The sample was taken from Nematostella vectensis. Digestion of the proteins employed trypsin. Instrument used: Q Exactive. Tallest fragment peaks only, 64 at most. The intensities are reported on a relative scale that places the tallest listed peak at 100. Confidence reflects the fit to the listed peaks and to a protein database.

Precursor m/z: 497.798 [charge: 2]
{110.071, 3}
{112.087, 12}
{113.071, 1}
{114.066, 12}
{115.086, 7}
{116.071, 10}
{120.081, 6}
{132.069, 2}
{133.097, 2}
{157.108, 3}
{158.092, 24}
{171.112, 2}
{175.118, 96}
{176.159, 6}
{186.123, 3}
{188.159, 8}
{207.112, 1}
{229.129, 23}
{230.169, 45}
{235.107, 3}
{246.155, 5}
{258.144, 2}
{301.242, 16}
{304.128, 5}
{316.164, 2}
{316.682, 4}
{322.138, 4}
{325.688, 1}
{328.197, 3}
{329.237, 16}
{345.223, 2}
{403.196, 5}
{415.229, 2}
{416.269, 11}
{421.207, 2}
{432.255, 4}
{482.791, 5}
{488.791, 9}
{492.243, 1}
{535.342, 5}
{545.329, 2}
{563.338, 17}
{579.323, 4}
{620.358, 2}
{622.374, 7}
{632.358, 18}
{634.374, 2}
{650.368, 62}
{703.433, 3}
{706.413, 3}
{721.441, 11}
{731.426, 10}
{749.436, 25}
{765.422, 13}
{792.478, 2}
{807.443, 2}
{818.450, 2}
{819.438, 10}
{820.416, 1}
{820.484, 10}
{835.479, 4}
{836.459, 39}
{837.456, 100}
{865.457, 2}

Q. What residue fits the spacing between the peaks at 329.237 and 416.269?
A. The spacing comes out at 87.032. That corresponds to serine (S), residue mass 87.032.

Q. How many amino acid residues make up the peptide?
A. 7 residues long.

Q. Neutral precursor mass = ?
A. 993.581 Da, calculated as (m/z − 1.00728) × 2.

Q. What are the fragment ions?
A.
175.118,y1+
246.155,y2+
345.223,y3+
432.255,y4+
579.323,y5+
329.237,b1+
416.269,b2+
563.338,b3+
650.368,b4+
749.436,b5+
157.108,y1-H2O+
158.092,y1-NH3+
229.129,y2-NH3+
328.197,y3-NH3+
415.229,y4-NH3+
545.329,b3-H2O+
632.358,b4-H2O+
731.426,b5-H2O+
301.242,a1+
535.342,a3+
622.374,a4+
721.441,a5+
488.791,p-H2O++
171.112,internal-VA
207.112,internal-SF-CO
235.107,internal-SF
258.144,internal-SVA
304.128,internal-SFS-H2O
322.138,internal-SFS
421.207,internal-SFSV
112.087,imm. R-NH3
120.081,imm. F
230.169,intact tag

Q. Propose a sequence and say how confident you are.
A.
#1 (+229.16)-VSFSVAR: 0.99

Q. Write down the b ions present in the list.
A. b1, b2, b3, b4 and b5.

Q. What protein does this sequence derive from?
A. 60S ribosomal protein L3 (NEMVEDRAFT_v1g237519, A7SU78), residues 263 to 269; the same sequence is also encoded elsewhere (other genes: 1).

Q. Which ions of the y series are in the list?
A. y1, y2, y3, y4 and y5.

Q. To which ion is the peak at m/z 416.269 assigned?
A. The m/z 416.269 peak is b2+, meaning the first 2 residues (VS), charge 1+.